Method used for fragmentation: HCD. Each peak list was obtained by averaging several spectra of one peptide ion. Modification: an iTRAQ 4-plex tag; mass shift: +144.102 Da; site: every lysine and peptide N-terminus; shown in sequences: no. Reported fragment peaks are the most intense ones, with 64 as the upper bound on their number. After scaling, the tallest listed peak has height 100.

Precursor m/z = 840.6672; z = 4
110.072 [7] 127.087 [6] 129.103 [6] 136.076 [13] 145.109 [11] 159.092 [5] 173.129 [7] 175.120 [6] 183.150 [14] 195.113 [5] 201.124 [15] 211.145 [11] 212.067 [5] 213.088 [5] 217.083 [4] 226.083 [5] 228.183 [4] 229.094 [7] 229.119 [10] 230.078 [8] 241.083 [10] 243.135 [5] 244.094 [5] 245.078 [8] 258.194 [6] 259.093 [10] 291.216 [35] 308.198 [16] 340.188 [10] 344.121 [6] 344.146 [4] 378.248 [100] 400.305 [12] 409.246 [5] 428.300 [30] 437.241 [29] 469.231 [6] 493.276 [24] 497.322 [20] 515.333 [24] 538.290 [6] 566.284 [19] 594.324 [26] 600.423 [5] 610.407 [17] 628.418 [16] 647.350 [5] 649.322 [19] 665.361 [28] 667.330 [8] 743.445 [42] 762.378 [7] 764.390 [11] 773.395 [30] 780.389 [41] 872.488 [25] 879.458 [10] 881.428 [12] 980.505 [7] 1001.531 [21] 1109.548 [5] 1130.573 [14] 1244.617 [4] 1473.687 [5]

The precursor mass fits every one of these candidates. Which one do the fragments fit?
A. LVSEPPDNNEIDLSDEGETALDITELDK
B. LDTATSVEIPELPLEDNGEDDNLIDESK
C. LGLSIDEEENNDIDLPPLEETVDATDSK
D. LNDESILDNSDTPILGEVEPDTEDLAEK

LGLSIDEEENNDIDLPPLEETVDATDSK, option C. The b and y ions that match come to 2 for A, 3 for B, 20 for C and 2 for D.

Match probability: 99%
Peak labels: 291.216 = y1 | 378.248 = y2 | 493.276 = y3 | 594.324 = y4 | 665.361 = y5 | 780.389 = y6 | 879.458 = y7 | 980.505 = y8 | 1109.548 = y9 | 773.395 = y13++ | 258.194 = b1 | 428.300 = b3 | 515.333 = b4 | 628.418 = b5 | 743.445 = b6 | 872.488 = b7 | 1001.531 = b8 | 1130.573 = b9 | 1244.617 = b10 | 1473.687 = b12 | 647.350 = y5-H2O | 762.378 = y6-H2O | 667.330 = y11-H2O++ | 764.390 = y13-H2O++ | 497.322 = b4-H2O | 610.407 = b5-H2O | 400.305 = a3 | 600.423 = a5 | 173.129 = int. LS-CO | 183.150 = int. LP-CO | 195.113 = int. PP | 201.124 = int. LS | 211.145 = int. LP | 217.083 = int. TD | 226.083 = int. EN-H2O | 229.094 = int. NN | 229.119 = int. ID | 230.078 = int. ND | 241.083 = int. EE-H2O | 243.135 = int. LE | 244.094 = int. EN | 245.078 = int. DE | 259.093 = int. EE | 308.198 = int. LPP | 340.188 = int. PLE | 344.121 = int. NND | 344.146 = int. DID | 437.241 = int. PPLE | 469.231 = int. PLEE | 566.284 = int. PPLEE | 145.109 = intact tag